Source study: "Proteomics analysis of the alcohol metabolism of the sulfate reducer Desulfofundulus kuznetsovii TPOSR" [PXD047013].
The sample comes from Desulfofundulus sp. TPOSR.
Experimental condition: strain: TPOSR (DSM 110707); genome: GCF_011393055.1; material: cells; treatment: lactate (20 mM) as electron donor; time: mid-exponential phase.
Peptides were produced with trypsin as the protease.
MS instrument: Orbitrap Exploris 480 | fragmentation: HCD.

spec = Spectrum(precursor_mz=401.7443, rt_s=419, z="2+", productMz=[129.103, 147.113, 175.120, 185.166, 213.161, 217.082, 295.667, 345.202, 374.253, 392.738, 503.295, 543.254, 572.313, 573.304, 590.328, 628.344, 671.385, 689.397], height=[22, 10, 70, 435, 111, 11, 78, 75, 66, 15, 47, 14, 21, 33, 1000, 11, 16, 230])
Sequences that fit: {"IVSEAKR": "firm, 99%"}
Modified residues: none; Formula: C34H63N11O11
Peak labels: 590.328 is y5 | 185.166 is a2 | 689.397 is y6 | 213.161 is b2 | 295.667 is y5^2 | 345.202 is y6^2 | 175.120 is y1 | 374.253 is y3 | 503.295 is y4 | 573.304 is y5-NH3 | 572.313 is y5-H2O | 671.385 is y6-H2O | 392.738 is precursor-H2O^2 | 217.082 is internal-SE